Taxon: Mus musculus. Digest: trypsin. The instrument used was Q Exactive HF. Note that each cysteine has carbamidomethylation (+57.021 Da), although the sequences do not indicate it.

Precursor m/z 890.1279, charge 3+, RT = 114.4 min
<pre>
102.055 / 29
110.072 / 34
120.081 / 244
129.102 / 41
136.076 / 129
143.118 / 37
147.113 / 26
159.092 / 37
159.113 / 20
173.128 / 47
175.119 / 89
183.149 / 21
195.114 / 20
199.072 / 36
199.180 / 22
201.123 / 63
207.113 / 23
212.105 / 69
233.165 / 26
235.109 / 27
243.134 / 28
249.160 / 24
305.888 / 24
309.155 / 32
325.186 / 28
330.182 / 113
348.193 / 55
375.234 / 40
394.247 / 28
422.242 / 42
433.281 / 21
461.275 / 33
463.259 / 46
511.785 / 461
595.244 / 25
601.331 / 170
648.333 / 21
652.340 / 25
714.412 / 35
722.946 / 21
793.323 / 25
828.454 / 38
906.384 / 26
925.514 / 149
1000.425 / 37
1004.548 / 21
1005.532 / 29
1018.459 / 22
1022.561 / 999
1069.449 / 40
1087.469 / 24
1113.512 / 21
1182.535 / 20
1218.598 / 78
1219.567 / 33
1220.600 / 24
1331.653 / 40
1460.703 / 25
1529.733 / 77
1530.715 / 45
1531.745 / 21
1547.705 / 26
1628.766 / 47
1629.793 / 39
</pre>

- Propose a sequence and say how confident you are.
  LSFLYLDHNDLESVPPNLPESLR (99%)

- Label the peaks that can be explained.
  * 1022.561 = y9
* 511.785 = y9(2+)
* 120.081 = imm F
* 601.331 = y5
* 925.514 = y8
* 136.076 = imm Y
* 330.182 = b3-H2O
* 175.119 = y1
* 1529.733 = b13-H2O
* 212.105 = internal PN
* 201.123 = b2
* 348.193 = b3
* 173.128 = a2
* 463.259 = y8(2+)
* 1530.715 = b13-NH3
* 422.242 = internal PPNL
* 375.234 = y3
* 1331.653 = b11
* 828.454 = y7
* 714.412 = y6
* 110.072 = imm H
* 461.275 = b4
* 309.155 = internal PPN
* 102.055 = imm E
* 1005.532 = y9-NH3
* 325.186 = internal PNL
* 243.134 = internal LE
* 235.109 = internal SF
* 1460.703 = b12
* 207.113 = internal SF-CO
* 433.281 = a4
* 1004.548 = y9-H2O
* 648.333 = internal PPNLPE
* 195.114 = internal PP

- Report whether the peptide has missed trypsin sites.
  It has none.

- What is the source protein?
  Mimecan (Ogn, Q62000), residues 215 to 237.